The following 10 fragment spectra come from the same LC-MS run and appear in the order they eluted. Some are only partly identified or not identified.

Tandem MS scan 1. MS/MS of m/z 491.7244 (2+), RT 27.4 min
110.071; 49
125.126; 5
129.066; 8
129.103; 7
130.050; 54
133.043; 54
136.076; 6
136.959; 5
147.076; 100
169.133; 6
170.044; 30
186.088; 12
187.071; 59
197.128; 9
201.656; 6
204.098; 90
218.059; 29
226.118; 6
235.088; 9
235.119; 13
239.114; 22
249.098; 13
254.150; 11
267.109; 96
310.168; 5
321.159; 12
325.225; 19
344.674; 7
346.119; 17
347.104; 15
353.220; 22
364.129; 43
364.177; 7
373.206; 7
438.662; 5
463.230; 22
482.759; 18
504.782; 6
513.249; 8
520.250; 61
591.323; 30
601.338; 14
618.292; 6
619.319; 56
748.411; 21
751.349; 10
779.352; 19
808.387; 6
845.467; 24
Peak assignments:
147.076	y1
204.098	y2
364.129	y3
267.109	b2
463.230	b4
520.250	b5
619.319	b6
779.352	b7
129.066	y1-H2O
130.050	y1-NH3
186.088	y2-H2O
187.071	y2-NH3
346.119	y3-H2O
347.104	y3-NH3
249.098	b2-H2O
239.114	a2
591.323	a6
169.133	internal PV-CO
197.128	internal PV
218.059	internal C[Carbamidomethyl]G
254.150	internal PVG
353.220	internal PVGV
513.249	internal PVGVC[Carbamidomethyl]
110.071	imm(H)
133.043	imm(C(cam))
Likeliest peptide: HEPVGVC[Carbamidomethyl]GQ
P(correct): 0.99

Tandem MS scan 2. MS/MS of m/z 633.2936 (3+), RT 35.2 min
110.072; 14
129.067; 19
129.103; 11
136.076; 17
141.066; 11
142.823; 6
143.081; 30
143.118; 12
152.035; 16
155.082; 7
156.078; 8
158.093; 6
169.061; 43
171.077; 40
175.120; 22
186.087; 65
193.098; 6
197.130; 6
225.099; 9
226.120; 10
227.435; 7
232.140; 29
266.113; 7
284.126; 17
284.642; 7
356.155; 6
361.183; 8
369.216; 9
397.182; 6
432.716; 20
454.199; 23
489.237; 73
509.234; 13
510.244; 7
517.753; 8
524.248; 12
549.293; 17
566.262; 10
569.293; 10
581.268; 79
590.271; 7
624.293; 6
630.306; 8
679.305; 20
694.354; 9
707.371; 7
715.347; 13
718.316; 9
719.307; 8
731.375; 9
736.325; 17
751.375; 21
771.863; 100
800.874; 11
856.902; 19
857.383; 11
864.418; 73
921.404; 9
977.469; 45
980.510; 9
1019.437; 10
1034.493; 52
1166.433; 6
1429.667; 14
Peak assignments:
175.120	y1
232.140	y2
361.183	y3
524.248	y4
581.268	y5
694.354	y6
751.375	y7
864.418	y8
432.716	y8++
977.469	y9
489.237	y9++
1034.493	y10
517.753	y10++
630.306	y12++
1429.667	y14
715.347	y14++
771.863	y15++
856.902	y17++
186.087	b2
356.155	b4
736.325	b8
921.404	b10
509.234	y10-NH3++
169.061	b2-NH3
718.316	b8-H2O
719.307	b8-NH3
158.093	a2
143.081	internal P[Oxidation]G-CO
155.082	internal GP
171.077	internal P[Oxidation]G
226.120	internal PQ
284.126	internal P[Oxidation]GP[Oxidation]
136.076	imm(Y)
Likeliest peptide: GQP[Oxidation]GP[Oxidation]P[Oxidation]GPQGP[Oxidation]P[Oxidation]GIGYEGR
P(correct): 0.70

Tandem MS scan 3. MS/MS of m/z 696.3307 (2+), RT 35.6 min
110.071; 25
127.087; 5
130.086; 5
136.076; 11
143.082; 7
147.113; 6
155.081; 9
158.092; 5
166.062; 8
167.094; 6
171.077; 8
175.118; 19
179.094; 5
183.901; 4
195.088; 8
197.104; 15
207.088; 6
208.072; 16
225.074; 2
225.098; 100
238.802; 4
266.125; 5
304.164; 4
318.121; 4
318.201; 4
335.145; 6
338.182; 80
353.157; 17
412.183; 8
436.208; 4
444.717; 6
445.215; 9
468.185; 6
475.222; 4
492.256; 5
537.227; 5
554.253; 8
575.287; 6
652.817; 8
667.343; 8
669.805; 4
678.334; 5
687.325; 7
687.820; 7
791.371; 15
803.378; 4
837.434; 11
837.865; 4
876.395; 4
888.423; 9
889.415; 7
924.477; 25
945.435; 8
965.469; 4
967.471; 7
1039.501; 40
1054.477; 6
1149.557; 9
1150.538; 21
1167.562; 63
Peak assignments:
175.118	y1
338.182	y2
554.253	y4
667.343	y5
924.477	y8
1039.501	y9
1167.562	y10
652.817	y11++
225.098	b2
353.157	b3
468.185	b4
1054.477	b10
158.092	y1-NH3
537.227	y4-NH3
1149.557	y10-H2O
1150.538	y10-NH3
207.088	b2-H2O
335.145	b3-H2O
197.104	a2
687.325	prec-H2O++
687.820	prec-NH3++
266.125	internal HQ
110.071	imm(H)
136.076	imm(Y)
Likeliest peptide: SHQDSGLITDYR
P(correct): 0.99

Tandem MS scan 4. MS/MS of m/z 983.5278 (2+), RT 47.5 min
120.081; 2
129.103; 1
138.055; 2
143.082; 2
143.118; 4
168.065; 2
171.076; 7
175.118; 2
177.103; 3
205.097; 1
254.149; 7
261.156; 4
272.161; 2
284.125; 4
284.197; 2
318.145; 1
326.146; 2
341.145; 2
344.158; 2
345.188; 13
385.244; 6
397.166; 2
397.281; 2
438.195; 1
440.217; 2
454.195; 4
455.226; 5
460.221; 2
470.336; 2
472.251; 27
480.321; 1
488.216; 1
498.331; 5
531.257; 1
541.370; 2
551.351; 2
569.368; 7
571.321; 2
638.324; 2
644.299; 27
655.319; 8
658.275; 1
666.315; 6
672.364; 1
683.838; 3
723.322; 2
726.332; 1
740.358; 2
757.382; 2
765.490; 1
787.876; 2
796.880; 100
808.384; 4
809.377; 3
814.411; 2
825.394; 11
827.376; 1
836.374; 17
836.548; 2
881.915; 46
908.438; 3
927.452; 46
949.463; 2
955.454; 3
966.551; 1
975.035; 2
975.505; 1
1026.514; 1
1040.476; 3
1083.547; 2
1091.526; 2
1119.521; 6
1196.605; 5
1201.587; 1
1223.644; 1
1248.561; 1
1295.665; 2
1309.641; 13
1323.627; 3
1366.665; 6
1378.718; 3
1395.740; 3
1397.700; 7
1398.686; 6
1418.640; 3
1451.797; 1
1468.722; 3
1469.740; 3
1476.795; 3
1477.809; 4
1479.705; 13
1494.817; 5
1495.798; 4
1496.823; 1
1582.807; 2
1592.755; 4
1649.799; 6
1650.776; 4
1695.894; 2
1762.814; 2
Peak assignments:
261.156	y2
472.251	y4
571.321	y5
672.364	y6
1201.587	y11
1397.700	y13
1468.722	y14
272.161	b2
385.244	b3
498.331	b4
569.368	b5
765.490	b7
1223.644	b11
1395.740	b13
1494.817	b14
129.103	y1-H2O
455.226	y4-NH3
254.149	b2-H2O
480.321	b4-H2O
551.351	b5-H2O
1378.718	b13-NH3
1476.795	b14-H2O
470.336	a4
541.370	a5
1477.809	b14-H2O isotope
Likeliest peptide: EK[Methyl]LIAPVAEEEATVPNNK
P(correct): 0.55
Close rivals: E[Methyl]KLIAPVAEEEATVPNNK - 0.30
The fragments leave the site open.

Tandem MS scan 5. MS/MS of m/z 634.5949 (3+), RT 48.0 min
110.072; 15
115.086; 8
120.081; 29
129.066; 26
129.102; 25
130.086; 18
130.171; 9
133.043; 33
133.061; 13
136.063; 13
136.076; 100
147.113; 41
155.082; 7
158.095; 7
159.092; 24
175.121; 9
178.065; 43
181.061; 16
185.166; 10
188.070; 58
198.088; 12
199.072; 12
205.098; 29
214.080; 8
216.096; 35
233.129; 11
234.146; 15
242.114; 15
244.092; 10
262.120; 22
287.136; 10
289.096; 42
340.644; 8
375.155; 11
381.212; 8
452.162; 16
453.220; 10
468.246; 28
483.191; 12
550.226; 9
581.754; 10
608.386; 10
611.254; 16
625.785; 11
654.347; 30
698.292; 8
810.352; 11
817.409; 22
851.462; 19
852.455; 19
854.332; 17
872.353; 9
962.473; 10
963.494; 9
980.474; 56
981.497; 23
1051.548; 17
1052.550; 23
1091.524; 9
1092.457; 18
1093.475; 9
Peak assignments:
205.098	y1
262.120	y2
550.226	y6
810.352	y8
483.191	b6
611.254	b7
698.292	b8
872.353	b10
340.644	b8-H2O++
854.332	b10-H2O
110.072	imm(H)
136.076	imm(Y)
159.092	imm(W)
Likeliest peptide: HGSGSGQSSSYGPYGSGSGW
P(correct): 0.90

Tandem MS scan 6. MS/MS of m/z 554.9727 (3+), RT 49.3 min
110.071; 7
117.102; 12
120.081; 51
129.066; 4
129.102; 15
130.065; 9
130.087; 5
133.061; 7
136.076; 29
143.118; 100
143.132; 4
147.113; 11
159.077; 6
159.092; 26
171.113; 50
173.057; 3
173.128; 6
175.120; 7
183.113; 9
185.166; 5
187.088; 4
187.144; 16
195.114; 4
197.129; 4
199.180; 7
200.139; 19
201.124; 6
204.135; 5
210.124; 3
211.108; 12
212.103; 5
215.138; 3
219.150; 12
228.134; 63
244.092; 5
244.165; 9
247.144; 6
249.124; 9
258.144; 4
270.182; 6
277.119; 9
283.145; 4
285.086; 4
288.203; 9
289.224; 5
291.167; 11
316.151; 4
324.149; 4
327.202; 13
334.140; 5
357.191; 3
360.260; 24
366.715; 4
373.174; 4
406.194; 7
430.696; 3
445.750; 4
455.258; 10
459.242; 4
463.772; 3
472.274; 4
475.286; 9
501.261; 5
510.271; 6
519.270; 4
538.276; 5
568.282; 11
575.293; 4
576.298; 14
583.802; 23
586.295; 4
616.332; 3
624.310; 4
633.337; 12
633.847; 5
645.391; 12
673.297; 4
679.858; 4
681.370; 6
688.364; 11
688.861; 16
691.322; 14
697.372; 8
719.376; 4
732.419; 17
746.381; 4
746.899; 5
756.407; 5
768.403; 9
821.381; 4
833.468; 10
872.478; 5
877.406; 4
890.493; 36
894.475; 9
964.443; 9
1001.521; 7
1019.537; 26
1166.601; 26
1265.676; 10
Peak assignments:
147.113	y1
289.224	y2
360.260	y3
475.286	y4
645.391	y6
732.419	y7
366.715	y7++
833.468	y8
890.493	y9
445.750	y9++
1019.537	y10
510.271	y10++
1166.601	y11
583.802	y11++
1265.676	y12
633.337	y12++
697.372	y13++
746.899	y14++
171.113	b2
270.182	b3
129.102	y1-H2O
130.087	y1-NH3
872.478	y9-H2O
1001.521	y10-H2O
501.261	y10-H2O++
575.293	y11-NH3++
688.364	y13-H2O++
688.861	y13-NH3++
143.118	a2
159.077	internal GT
200.139	internal VQ-CO
219.150	internal VF-CO
228.134	internal VQ
247.144	internal VF
249.124	internal FE-CO
258.144	internal SGI
277.119	internal FE
327.202	internal VVQ
334.140	internal FEG
373.174	internal SGID
120.081	imm(F)
Likeliest peptide: AVVQVFEGTSGIDAK[Methyl]K
P(correct): 0.90

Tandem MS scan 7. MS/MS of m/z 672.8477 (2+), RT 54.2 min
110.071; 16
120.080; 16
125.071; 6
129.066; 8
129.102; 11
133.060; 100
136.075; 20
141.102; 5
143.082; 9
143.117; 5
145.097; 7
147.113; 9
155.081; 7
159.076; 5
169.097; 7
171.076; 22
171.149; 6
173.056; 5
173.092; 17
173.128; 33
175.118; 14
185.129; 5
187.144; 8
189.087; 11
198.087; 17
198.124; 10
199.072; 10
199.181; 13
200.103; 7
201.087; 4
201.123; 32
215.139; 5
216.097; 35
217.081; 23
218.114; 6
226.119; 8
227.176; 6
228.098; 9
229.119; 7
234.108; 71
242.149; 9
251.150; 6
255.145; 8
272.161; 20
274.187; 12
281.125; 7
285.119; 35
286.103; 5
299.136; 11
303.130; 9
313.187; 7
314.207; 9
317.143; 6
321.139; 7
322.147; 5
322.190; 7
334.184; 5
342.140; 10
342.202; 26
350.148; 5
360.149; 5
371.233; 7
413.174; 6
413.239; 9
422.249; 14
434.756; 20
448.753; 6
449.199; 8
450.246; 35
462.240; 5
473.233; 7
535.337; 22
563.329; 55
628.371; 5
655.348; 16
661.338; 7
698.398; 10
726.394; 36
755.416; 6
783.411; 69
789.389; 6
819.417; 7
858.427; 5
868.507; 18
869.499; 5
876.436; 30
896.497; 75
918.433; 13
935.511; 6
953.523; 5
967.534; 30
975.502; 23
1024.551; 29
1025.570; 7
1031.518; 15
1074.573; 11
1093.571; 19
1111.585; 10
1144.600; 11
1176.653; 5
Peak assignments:
133.060	y1
234.108	y2
321.139	y3
449.199	y5
129.066	b2
242.149	b3
313.187	b4
450.246	b5
563.329	b6
726.394	b7
783.411	b8
896.497	b9
448.753	b9++
967.534	b10
1024.551	b11
1111.585	b12
216.097	y2-H2O
217.081	y2-NH3
303.130	y3-H2O
360.149	y4-H2O
1093.571	b12-H2O
422.249	a5
535.337	a6
698.398	a7
755.416	a8
868.507	a9
171.076	internal ST-H2O
185.129	internal IA
189.087	internal ST
251.150	internal HL
317.143	internal AGST
322.190	internal IAH
110.071	imm(H)
136.075	imm(Y)
Likeliest peptide: AGIAHLYGIAGSTN
P(correct): 0.99

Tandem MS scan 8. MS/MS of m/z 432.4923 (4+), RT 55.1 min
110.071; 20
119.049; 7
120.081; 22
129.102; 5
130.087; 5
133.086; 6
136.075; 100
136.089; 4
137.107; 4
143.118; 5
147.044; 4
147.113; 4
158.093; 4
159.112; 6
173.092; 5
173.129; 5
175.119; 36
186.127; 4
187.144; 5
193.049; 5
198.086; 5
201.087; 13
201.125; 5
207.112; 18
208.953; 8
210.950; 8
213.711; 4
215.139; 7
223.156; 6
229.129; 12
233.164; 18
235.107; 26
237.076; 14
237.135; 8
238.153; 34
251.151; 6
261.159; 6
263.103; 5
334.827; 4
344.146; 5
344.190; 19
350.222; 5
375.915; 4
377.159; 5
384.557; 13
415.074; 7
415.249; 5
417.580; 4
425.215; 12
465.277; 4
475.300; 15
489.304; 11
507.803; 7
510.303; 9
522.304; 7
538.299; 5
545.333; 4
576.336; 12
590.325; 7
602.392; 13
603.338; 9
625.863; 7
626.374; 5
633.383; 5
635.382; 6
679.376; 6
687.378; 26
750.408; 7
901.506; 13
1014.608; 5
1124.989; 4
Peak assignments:
175.119	y1
475.300	y4
238.153	y4++
590.325	y5
687.378	y6
344.190	y6++
901.506	y8
1014.608	y9
507.803	y9++
576.336	y10++
384.557	y10+++
625.863	y11++
417.580	y11+++
235.107	b2
158.093	y1-NH3
201.125	y3-NH3++
207.112	a2
173.092	internal AE-CO
187.144	internal LT-CO
201.087	internal AE
215.139	internal LT
223.156	internal HL-CO
237.135	internal VH
251.151	internal HL
110.071	imm(H)
136.075	imm(Y)
Likeliest peptide: YAEIVHLTLPDGTK[Methyl]R
P(correct): 0.85

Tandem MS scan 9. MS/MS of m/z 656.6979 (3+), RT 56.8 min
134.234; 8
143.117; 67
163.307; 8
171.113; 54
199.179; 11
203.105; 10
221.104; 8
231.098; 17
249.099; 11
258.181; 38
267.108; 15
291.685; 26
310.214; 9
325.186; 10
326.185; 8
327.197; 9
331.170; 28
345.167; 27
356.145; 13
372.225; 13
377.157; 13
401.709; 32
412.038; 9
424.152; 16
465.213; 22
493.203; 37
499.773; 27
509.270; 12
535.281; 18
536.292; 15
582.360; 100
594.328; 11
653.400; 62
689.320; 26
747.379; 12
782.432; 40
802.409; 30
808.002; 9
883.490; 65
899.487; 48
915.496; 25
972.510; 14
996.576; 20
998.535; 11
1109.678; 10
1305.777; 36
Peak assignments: nothing assigned
Likeliest peptide: none found

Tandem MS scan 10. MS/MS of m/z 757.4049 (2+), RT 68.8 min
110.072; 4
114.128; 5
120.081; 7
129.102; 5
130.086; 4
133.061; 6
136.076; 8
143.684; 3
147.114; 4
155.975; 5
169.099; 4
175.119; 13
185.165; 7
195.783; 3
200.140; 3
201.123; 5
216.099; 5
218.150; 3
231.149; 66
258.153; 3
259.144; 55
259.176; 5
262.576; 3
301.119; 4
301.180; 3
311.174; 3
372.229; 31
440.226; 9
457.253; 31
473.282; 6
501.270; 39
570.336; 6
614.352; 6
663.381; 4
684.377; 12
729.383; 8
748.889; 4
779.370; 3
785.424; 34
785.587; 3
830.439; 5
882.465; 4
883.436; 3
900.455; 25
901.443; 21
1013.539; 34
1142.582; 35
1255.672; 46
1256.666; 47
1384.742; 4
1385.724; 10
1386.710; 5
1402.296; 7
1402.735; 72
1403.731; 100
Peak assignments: nothing assigned
Likeliest peptide: unidentified

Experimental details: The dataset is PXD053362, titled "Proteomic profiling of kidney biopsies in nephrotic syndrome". Sample source (organism): Homo sapiens. Kidney biopsies from children and adults with idiopathic nephrotic syndrome, classified as minimal change disease or focal segmental glomerulosclerosis across three age groups, were laser-microdissected into glomeruli and tubulointerstitium and analysed by label-free proteomics. The aim was to find proteomic patterns related to histological pattern and age. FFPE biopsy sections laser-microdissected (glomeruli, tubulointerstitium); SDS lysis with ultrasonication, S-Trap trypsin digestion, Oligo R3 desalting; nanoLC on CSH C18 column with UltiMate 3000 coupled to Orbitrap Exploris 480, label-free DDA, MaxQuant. Experimental condition: material: laser-microdissected kidney biopsy tissue (FFPE); clinical group: idiopathic nephrotic syndrome. Protease for the digest: trypsin. Recorded with HCD fragmentation (instrument: Orbitrap Exploris 480).